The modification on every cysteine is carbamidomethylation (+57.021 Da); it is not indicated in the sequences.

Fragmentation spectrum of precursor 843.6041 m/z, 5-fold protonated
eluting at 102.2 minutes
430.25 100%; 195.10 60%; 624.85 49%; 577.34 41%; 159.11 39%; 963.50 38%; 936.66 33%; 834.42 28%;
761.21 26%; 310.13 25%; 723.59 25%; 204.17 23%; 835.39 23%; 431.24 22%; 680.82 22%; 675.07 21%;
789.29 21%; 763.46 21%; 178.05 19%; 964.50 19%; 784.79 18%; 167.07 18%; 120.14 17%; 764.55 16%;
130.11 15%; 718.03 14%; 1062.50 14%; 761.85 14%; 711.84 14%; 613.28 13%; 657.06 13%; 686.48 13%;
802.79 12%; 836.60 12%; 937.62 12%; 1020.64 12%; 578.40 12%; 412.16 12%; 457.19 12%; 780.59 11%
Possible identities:
  GHDFFACLAGHVSKDNDPAQIDKLWSNQVEAWFPQ[Deamidated]GK, 0.98
Modified residues: deamidation on Q35; Elemental formula: C190H273N51O57S; Theoretical neutral mass: 4212.9752 Da; Mass error: +2.1 ppm; Bonds covered: 14 of 36; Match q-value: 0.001; Observed mass: 4212.984 Da; Order not shown by the fragments: G1-H2, F5-D17, P18-A19, D22-Q28, P34-Q35, G36-K37
Peaks accounted for: [(204.17, "y2"), (430.25, "y4"), (577.34, "y5"), (763.46, "y6"), (834.42, "y7"), (963.50, "y8"), (1062.50, "y9"), (195.10, "b2"), (310.13, "b3"), (457.19, "b4"), (936.66, "b17++"), (1020.64, "b19++"), (680.82, "b19+++"), (723.59, "b20+++"), (761.21, "b21+++"), (130.11, "y1-NH3"), (412.16, "y4-H2O"), (167.07, "a2 or y3++"), (657.06, "b12++ or b18+++"), (120.14, "Imm-F"), (159.11, "Imm-W"), (431.24, "y4 isotope"), (578.40, "y5 isotope"), (964.50, "y8 isotope")]

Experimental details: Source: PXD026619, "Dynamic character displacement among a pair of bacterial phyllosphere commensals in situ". Organisms in this study: Rhizobium sp. Leaf68 and Sphingomonas sp. Leaf257. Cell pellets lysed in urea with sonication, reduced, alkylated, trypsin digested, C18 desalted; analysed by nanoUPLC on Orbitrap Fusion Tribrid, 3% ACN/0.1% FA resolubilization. Digestion was done with trypsin. Recorded with HCD fragmentation (instrument: Orbitrap Fusion). The fragment scans are low resolution (about ±0.5 m/z).